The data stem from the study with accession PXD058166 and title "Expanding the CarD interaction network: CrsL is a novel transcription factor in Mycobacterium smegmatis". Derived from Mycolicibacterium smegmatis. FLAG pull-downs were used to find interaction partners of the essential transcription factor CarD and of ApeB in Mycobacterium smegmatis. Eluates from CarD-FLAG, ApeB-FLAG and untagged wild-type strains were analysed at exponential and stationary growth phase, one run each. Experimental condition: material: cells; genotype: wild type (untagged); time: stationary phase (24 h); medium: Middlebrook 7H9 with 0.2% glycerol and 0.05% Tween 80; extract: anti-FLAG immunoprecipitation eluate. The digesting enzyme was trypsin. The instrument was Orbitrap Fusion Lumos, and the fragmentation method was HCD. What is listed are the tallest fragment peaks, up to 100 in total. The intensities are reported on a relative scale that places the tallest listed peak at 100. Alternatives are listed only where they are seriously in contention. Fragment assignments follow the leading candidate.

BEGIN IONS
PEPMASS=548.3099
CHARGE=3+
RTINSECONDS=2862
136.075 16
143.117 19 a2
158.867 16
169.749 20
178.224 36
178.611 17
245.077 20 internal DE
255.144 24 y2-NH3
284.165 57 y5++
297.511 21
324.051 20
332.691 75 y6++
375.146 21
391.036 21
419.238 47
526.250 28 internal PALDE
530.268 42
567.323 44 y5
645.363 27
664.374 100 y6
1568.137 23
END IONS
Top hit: IGLAPALDEVPPPTPR (60%)
Measured neutral mass: 1641.908 Da